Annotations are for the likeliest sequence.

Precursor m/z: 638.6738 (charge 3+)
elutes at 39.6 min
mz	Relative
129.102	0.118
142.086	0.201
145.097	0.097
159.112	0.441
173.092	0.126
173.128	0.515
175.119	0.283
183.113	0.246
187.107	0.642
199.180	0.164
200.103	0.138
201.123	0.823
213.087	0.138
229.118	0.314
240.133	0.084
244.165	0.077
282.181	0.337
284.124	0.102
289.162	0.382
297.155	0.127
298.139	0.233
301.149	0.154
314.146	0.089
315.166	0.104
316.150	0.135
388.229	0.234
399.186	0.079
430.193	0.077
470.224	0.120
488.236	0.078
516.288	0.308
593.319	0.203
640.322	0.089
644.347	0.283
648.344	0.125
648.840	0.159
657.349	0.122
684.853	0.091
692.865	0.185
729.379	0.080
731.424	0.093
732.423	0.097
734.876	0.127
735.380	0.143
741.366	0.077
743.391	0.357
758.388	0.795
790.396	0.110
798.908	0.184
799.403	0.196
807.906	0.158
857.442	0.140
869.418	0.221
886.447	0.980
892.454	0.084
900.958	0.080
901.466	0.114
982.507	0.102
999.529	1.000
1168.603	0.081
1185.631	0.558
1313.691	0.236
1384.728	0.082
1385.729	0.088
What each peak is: 175.119 -> y1, 289.162 -> y2, 388.229 -> y3, 516.288 -> y4, 644.347 -> y5, 758.388 -> y6, 886.447 -> y7, 999.529 -> y8, 1185.631 -> y9, 593.319 -> y9 2+, 1313.691 -> y10, 657.349 -> y10 2+, 1384.728 -> y11, 692.865 -> y11 2+, 743.391 -> y12 2+, 807.906 -> y13 2+, 857.442 -> y14 2+, 900.958 -> y15 2+, 201.123 -> b2, 729.379 -> b7, 741.366 -> y6-NH3, 869.418 -> y7-NH3, 982.507 -> y8-NH3, 1168.603 -> y9-NH3, 648.840 -> y10-NH3 2+, 734.876 -> y12-NH3 2+, 798.908 -> y13-H2O 2+, 799.403 -> y13-NH3 2+, 892.454 -> y15-NH3 2+, 183.113 -> b2-H2O, 282.181 -> b3-H2O, 173.128 -> a2, 145.097 -> internal TA-CO, 159.112 -> internal SV-CO, 173.092 -> internal TA, 187.107 -> internal SV, 200.103 -> internal AQ, 229.118 -> internal VE, 298.139 -> internal SVE-H2O, 301.149 -> internal TAQ, 315.166 -> internal QK[+58.0055], 316.150 -> internal SVE, 430.193 -> internal ETAQ, 735.380 -> y12-NH3 2+ isotope, 901.466 -> y15 2+ isotope, 1385.729 -> y11 isotope
Best candidate: ISVETAQK[+58.0055]LQNQQVNR - leaning

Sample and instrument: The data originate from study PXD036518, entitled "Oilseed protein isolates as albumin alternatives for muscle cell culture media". Proteolysis was carried out with trypsin. Note that the data were acquired on Orbitrap Exploris 480 with HCD fragmentation.